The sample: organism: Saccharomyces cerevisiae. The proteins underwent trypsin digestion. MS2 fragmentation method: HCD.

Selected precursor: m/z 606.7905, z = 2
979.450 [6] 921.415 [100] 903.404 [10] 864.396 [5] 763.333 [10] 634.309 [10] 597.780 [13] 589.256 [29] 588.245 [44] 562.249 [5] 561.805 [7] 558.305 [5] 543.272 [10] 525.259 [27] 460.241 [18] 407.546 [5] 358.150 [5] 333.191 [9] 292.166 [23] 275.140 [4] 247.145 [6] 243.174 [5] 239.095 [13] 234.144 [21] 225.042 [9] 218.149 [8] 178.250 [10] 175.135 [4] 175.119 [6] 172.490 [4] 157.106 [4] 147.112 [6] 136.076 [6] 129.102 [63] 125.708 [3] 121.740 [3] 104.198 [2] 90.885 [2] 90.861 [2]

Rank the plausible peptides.
YKGTESSPESK
Confidence in the match: firm
Next best: n/a

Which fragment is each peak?
129.10 [y1-H2O]; 136.08 [immonium Y]; 147.11 [y1]; 234.14 [y2]; 275.14 [b2-NH3]; 292.17 [b2]; 460.24 [y4]; 525.26 [y10 2+]; 562.25 [b5-NH3]; 597.78 [precursor-H2O 2+]; 634.31 [y6]; 864.40 [y8]; 903.40 [y9-H2O]; 921.42 [y9]; 979.45 [b9]

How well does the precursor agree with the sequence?
Expected m/z 606.7908; deviation -0.5 ppm.